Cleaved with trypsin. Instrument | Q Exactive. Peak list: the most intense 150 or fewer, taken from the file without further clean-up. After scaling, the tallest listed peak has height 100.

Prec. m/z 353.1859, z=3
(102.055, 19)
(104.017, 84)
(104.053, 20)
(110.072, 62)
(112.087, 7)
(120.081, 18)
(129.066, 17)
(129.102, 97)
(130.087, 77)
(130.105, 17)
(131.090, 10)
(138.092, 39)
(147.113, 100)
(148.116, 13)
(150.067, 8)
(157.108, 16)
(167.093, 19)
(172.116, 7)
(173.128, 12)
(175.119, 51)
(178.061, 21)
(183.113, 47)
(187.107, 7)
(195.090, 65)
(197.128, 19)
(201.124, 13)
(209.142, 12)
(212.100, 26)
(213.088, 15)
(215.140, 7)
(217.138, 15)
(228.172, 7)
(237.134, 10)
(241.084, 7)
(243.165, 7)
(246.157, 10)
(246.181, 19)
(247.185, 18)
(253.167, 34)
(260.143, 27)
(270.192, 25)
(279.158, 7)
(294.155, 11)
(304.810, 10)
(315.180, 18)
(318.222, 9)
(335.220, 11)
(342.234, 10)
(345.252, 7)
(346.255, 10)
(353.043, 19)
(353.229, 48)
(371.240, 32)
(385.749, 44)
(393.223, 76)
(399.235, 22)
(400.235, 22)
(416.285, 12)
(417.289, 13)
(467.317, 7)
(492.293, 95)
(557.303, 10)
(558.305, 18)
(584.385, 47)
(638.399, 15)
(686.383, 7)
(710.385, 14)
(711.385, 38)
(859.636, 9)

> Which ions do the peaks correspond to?
m/z 175.12: y1 +R
m/z 246.16: y2 +A
m/z 393.22: y3 +F
m/z 492.29: y4 +V
m/z 315.18: y5^2 +H
m/z 400.24: y7^2 +LG
m/z 157.11: y1-18
m/z 241.08: b2-18
m/z 102.06: a1
m/z 294.16: internal-GHV
m/z 110.07: imm(H)
m/z 112.09: imm(R-17)
m/z 120.08: imm(F)

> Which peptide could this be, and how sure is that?
EELGHVFAR
Assignment confidence: near certain
Could also be: n/a

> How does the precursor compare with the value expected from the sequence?
The calculated m/z comes out at 353.1857, for an error of +0.6 ppm.

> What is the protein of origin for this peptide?
Galactose-1-phosphate uridylyltransferase (galT, P39575), residues 470 to 478.